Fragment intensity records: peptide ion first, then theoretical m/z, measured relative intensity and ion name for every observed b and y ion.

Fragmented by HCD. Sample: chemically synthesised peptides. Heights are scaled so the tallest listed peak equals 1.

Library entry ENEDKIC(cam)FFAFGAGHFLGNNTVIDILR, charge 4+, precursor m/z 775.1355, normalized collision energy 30
175.119 | 0.12 y1
244.093 | 0.04 b2
288.203 | 0.05 y2
315.203 | 0.02 y5^2+
364.737 | 0.01 y6^2+
373.135 | 0.02 b3
401.287 | 0.26 y3
445.190 | 0.01 b7^2+
488.162 | 0.02 b4
516.314 | 0.34 y4
518.724 | 0.03 b8^2+
592.258 | 0.03 b9^2+
616.257 | 0.02 b5
627.777 | 0.02 b10^2+
629.398 | 1.00 y5
728.466 | 0.38 y6
729.341 | 0.04 b6
756.420 | 0.03 y13^2+
765.340 | 0.01 b13^2+
790.400 | 0.01 y21^3+
790.692 | 0.03 b21^3+
820.449 | 0.01 y15^2+
829.514 | 0.09 y7
848.960 | 0.09 y16^2+
862.380 | 0.02 b15^2+
889.372 | 0.04 b7
922.494 | 0.11 y17^2+
935.914 | 0.02 b16^2+
937.446 | 0.01 b25^3+
943.557 | 0.03 y8
952.150 | 0.01 y25^3+
958.013 | 0.10 y18^2+
992.457 | 0.03 b17^2+
1020.967 | 0.02 b18^2+
1031.547 | 0.03 y19^2+
1036.440 | 0.07 b8
1057.600 | 0.02 y9
1077.989 | 0.05 b19^2+
1105.081 | 0.01 y20^2+
1114.621 | 0.07 y10
1135.010 | 0.02 b20^2+
1183.509 | 0.02 b9
1185.097 | 0.01 y21^2+
1227.706 | 0.06 y11
1254.546 | 0.04 b10
1374.774 | 0.04 y12
1401.614 | 0.01 b11

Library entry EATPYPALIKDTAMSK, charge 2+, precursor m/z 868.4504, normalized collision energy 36
147.113 | 0.20 y1
201.087 | 0.35 b2
234.145 | 0.31 y2
302.135 | 0.10 b3
365.185 | 0.17 y3
436.222 | 0.05 y4
503.784 | 0.06 y9^2+
537.270 | 0.26 y5
539.302 | 0.06 y10^2+
587.829 | 0.68 y11^2+
652.297 | 0.31 y6
669.360 | 0.12 y12^2+
717.887 | 0.05 y13^2+
780.392 | 0.42 y7
893.476 | 0.39 y8
1006.560 | 0.24 y9
1077.597 | 0.13 y10
1174.650 | 1.00 y11
1337.713 | 0.11 y12
1434.766 | 0.13 y13

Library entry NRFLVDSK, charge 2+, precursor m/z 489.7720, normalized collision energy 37
147.113 | 0.41 y1
234.145 | 0.72 y2
271.151 | 0.13 b2
349.172 | 0.11 y3
373.203 | 0.04 b6^2+
418.220 | 0.14 b3
448.240 | 0.04 y4
531.304 | 0.32 b4
630.372 | 0.19 b5
745.399 | 1.00 b6
832.431 | 0.09 b7

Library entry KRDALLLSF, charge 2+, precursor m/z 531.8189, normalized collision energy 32
166.086 | 0.80 y1
253.118 | 0.93 y2
292.679 | 0.03 b5^2+
349.221 | 0.22 b6^2+
366.202 | 0.03 y3
405.763 | 0.19 b7^2+
449.279 | 0.10 b8^2+
584.352 | 0.29 b5
697.436 | 1.00 b6
810.520 | 0.87 b7
897.552 | 0.12 b8

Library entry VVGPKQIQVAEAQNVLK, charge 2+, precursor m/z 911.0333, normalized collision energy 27
147.113 | 0.18 y1
260.197 | 0.27 y2
359.265 | 0.06 y3
473.308 | 0.17 y4
481.313 | 0.09 b5
575.335 | 0.14 b11^2+
601.367 | 0.08 y5
609.372 | 0.16 b6
610.854 | 0.14 b12^2+
672.404 | 0.18 y6
674.883 | 0.05 b13^2+
722.456 | 0.20 b7
731.904 | 0.28 b14^2+
781.438 | 0.49 b15^2+
783.454 | 0.40 y14^2+
801.446 | 0.15 y7
811.965 | 1.00 y15^2+
837.981 | 0.05 b16^2+
850.515 | 0.11 b8
861.499 | 0.14 y16^2+
872.484 | 0.29 y8
949.583 | 0.19 b9
971.552 | 0.16 y9
1020.620 | 0.13 b10
1099.611 | 0.28 y10
1149.663 | 0.23 b11
1212.695 | 0.24 y11
1220.700 | 0.12 b12
1340.753 | 0.25 y12
1348.758 | 0.13 b13
1462.801 | 0.05 b14
1561.870 | 0.06 b15
1622.922 | 0.05 y15

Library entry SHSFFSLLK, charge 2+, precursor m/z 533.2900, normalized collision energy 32
147.113 | 0.32 y1
225.098 | 1.00 b2
260.197 | 0.19 y2
312.130 | 0.12 b3
347.153 | 0.01 b6^2+
373.281 | 0.05 y3
459.199 | 0.04 b4
460.313 | 0.08 y4
489.774 | 0.21 y8^2+
606.267 | 0.07 b5
607.381 | 0.08 y5
693.299 | 0.11 b6
754.450 | 0.17 y6
806.383 | 0.08 b7
841.482 | 0.68 y7
919.467 | 0.03 b8

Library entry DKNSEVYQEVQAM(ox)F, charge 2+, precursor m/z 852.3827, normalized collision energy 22
166.086 | 0.02 y1
244.129 | 0.07 b2
313.122 | 1.00 y2
358.172 | 0.05 b3
384.159 | 0.76 y3
445.204 | 0.05 b4
512.217 | 0.66 y4
547.243 | 0.03 b9^2+
574.247 | 0.31 b5
596.778 | 0.03 b10^2+
611.286 | 0.34 y5
660.807 | 0.12 b11^2+
673.315 | 0.91 b6
696.326 | 0.47 b12^2+
740.328 | 0.34 y6
769.843 | 0.75 b13^2+
836.378 | 0.51 b7
868.387 | 0.40 y7
964.437 | 0.38 b8
1031.450 | 0.56 y8
1093.480 | 0.27 b9
1130.519 | 0.11 y9
1192.548 | 0.48 b10
1320.607 | 0.30 b11
1391.644 | 0.22 b12

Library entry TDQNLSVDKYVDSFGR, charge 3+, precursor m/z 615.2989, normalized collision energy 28
175.119 | 0.07 y1
217.082 | 0.41 b2
232.140 | 0.06 y2
345.140 | 0.11 b3
379.209 | 0.10 y3
422.203 | 0.04 y7^2+
459.183 | 0.09 b4
466.241 | 0.26 y4
486.251 | 0.20 y8^2+
543.764 | 0.19 y9^2+
572.267 | 0.14 b5
581.268 | 0.71 y5
582.780 | 0.11 b10^2+
593.299 | 0.19 y10^2+
632.314 | 0.06 b11^2+
636.815 | 1.00 y11^2+
680.336 | 0.30 y6
693.357 | 0.45 y12^2+
750.378 | 0.67 y13^2+
814.407 | 0.52 y14^2+
843.400 | 0.20 y7
871.921 | 0.25 y15^2+
1001.490 | 0.06 b9

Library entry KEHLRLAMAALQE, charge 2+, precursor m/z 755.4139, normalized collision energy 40
148.060 | 1.00 y1
258.145 | 0.22 b2
276.119 | 0.47 y2
424.759 | 0.46 b7^2+
490.279 | 0.61 b8^2+
508.288 | 0.20 b4
525.797 | 0.93 b9^2+
561.316 | 0.80 b10^2+
664.389 | 0.37 b5
848.510 | 0.37 b7
979.551 | 0.32 b8
1050.588 | 0.68 b9
1121.625 | 0.89 b10